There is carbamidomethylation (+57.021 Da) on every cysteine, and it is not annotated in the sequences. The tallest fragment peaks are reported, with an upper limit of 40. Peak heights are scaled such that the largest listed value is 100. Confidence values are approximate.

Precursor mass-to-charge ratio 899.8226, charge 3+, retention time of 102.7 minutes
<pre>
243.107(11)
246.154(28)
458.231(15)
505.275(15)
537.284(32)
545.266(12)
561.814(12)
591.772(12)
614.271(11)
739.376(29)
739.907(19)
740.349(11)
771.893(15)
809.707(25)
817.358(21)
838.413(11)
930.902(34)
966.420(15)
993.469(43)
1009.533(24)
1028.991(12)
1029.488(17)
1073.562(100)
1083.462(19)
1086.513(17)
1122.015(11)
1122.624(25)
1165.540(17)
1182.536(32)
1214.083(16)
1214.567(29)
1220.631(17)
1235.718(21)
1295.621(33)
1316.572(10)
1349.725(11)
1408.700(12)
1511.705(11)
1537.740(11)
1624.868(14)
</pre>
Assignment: ALSQERPQVLLNQFPCENLLTVK (prob. 60%)
Identified fragments:
* 505.275 = b9(2+)
* 537.284 = y9(2+)
* 561.814 = b10(2+)
* 1009.533 = b9
* 1073.562 = y9
* 1122.624 = b10
* 1220.631 = y10
* 1235.718 = b11
* 1624.868 = b14
Another precursor seems to contribute: FLSEHPGGEEVLLEQAGADATESFEDVGHSPDAR [z=4] - y2 246.154, y4 458.231, y5 545.266, y8 838.413, b11 1182.536, b12 1295.621, b13 1408.700, b14 1537.740

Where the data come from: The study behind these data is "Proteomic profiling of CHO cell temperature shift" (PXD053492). organism=Cricetulus griseus. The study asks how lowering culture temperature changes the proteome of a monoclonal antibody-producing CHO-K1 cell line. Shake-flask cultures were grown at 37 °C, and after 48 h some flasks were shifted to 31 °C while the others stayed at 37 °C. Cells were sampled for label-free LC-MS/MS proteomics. Experimental condition: strain: CHO-K1 (monoclonal antibody producing); material: cells; medium: SFM-II; treatment: temperature shift to 31 °C. Enzyme used for proteolysis: trypsin. Setup: Orbitrap Eclipse, HCD.